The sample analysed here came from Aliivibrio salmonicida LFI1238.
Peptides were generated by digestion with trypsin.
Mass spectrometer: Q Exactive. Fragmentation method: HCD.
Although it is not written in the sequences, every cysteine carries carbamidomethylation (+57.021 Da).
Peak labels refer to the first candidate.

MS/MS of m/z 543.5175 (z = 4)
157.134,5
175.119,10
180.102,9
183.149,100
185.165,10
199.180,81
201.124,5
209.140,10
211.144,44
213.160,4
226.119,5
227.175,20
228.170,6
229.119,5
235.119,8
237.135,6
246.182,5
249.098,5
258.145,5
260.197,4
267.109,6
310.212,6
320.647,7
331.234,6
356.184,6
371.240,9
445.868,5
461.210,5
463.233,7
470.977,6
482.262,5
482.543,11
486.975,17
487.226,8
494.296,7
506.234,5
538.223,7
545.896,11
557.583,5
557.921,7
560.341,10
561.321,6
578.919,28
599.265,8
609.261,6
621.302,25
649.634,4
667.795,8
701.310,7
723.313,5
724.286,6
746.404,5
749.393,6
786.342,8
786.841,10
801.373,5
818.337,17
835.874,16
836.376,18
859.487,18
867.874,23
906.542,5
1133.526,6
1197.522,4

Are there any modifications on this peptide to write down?
Modified: yes (oxidation on M12).

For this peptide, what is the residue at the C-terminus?
Residue: lysine (K).

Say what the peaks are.
y2 246.182, y4 463.233, y6 621.302, y7 749.393, y9++ 506.234, y11 1197.522, y11++ 599.265, y12++ 667.795, y15++ 818.337, y15+++ 545.896, y16++ 867.874, y16+++ 578.919, y18++++ 486.975, b2 227.175, y2-H2O 228.170, y11-CH4SO 1133.526, y13-H2O++ 723.313, y15-CH4SO++ 786.342, y16-CH4SO++ 835.874, a2 199.180, internal PIV 310.212, internal PIVGD 482.262, y18++++ M+1 487.226, y15-CH4SO++ M+1 786.841, y16-CH4SO++ M+1 836.376

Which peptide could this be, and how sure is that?
LIPIVGDEHADM[Oxidation]DKGTGCVK (confident)